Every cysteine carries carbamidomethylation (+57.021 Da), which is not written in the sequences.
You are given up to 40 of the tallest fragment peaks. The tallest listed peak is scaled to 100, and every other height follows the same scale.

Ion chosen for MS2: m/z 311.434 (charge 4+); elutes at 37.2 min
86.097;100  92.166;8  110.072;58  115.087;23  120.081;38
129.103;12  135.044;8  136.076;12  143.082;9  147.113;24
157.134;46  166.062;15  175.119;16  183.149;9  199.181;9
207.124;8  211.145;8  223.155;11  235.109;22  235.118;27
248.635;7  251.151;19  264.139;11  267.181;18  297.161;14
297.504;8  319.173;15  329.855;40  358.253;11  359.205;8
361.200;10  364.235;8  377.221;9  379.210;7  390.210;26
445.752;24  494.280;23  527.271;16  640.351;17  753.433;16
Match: AALPHLLHASGR, 99%
Molecular formula: C55H91N19O14
Bonds covered: 9 of 11
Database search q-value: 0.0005
Organism: Mus musculus
Measured neutral mass: 1241.707 Da
Assignments:
- 86.097: immonium L/I
- 110.072: immonium H
- 115.087: a2
- 143.082: b2
- 175.119: y1
- 183.149: int(LP-CO)
- 207.124: int(PH-CO)
- 211.145: int(LP)
- 223.155: int(HL-CO)
- 235.118: int(PH)
- 251.151: int(HL)
- 264.139: y5++
- 297.504: y8+++
- 319.173: y3
- 329.855: y9+++
- 364.235: int(HLL)
- 377.221: y7++
- 390.210: y4
- 445.752: y8++
- 494.280: y9++
- 527.271: y5
- 640.351: y6
- 753.433: y7

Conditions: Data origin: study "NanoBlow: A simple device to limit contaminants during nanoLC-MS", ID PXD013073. In terms of species, the sample is from Mus musculus. Experimental condition: material: brain tryptic digest; dose: 100 ng peptide injected. Peptides were generated by digestion with trypsin. MS instrument: Q Exactive | fragmentation: HCD.